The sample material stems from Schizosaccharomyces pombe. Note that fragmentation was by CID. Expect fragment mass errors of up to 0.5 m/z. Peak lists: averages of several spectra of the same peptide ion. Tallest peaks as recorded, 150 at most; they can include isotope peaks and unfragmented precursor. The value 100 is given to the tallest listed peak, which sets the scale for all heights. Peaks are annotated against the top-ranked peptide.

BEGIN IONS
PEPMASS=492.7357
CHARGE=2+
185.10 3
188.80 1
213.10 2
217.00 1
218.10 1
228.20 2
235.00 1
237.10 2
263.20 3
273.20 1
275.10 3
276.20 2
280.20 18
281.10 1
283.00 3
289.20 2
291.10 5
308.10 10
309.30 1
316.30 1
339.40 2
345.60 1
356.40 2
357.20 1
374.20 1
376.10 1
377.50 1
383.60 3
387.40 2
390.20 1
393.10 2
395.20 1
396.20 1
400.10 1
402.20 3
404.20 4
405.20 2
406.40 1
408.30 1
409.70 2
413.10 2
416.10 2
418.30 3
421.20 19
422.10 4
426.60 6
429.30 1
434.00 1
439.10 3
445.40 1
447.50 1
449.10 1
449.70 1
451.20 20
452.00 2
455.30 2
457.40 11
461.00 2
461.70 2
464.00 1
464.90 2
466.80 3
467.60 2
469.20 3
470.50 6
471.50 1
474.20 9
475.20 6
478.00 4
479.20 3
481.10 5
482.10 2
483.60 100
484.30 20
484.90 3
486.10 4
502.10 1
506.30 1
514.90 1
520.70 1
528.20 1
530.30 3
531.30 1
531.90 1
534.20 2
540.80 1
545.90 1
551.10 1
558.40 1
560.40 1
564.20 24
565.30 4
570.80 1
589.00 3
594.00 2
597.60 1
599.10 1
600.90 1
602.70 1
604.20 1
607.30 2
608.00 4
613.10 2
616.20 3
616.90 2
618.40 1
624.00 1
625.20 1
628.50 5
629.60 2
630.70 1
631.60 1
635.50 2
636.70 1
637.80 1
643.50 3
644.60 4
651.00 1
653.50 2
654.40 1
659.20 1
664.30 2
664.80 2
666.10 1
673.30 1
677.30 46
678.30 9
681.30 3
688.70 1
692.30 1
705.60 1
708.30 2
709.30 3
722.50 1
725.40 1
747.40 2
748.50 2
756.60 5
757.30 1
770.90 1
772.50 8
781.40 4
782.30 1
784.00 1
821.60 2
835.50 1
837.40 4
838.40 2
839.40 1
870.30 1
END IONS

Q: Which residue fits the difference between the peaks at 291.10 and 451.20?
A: Observed difference: 160.10. Matching residue: cysteine (C) with carbamidomethylation. Residue mass: 160.03.

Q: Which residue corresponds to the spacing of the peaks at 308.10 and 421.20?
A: Subtraction gives 113.10, which matches the residue mass of leucine or isoleucine (L/I) (113.08).

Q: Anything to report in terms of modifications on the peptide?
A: Yes, the peptide is modified: carbamidomethylation on C1 and carbamidomethylation on C5.

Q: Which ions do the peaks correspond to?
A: a2 280.20, y3 291.10, b2 308.10, b3 421.20, b3 isotope 422.10, y4 451.20, precursor-H2O++ 483.60, y5 564.20, y5 isotope 565.30, y6 677.30, y6 isotope 678.30

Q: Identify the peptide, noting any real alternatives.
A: C[+57.0215]FLIC[+57.0215]GSK
Estimated probability: 99%